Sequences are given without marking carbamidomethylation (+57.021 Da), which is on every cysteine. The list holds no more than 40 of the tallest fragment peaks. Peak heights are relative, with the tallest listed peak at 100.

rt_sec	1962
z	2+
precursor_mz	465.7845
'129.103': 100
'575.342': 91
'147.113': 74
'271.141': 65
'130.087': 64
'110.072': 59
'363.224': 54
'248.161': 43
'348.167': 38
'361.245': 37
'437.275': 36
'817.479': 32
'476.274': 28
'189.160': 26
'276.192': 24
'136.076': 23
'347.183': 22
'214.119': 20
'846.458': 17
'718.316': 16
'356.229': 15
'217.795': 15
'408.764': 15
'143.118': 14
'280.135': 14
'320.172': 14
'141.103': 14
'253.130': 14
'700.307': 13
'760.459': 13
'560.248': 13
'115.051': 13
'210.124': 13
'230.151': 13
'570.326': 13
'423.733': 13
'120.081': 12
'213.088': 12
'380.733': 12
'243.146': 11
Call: LK(gg)VDLTK 0.99
Monoisotopic mass: 929.5546 Da
Error: -0.1 ppm
Explained intensity: 45%
Bonds covered: 6 of 6
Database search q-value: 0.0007
Protein's organism: Homo sapiens
Order not shown by the fragments: none
Annotation: [(129.103, "y1-H2O"), (575.342, "y5"), (147.113, "y1"), (130.087, "y1-NH3"), (248.161, "y2"), (361.245, "y3"), (817.479, "y6"), (476.274, "y4"), (356.229, "b2"), (230.151, "y2-H2O"), (570.326, "b4")]

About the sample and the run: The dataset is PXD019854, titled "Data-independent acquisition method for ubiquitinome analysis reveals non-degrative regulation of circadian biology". Species of origin: Homo sapiens. Sample conditions: strain: U2OS; material: cells; treatment: MG132 (proteasome inhibitor); dose: 10 µM; time: 4 h; medium: DMEM with 10% fetal bovine serum; extract: diGly (K-ε-GG) antibody enrichment; fraction: pool P2. Digestion was done with trypsin. Fragmentation by HCD; spectra measured on Q Exactive.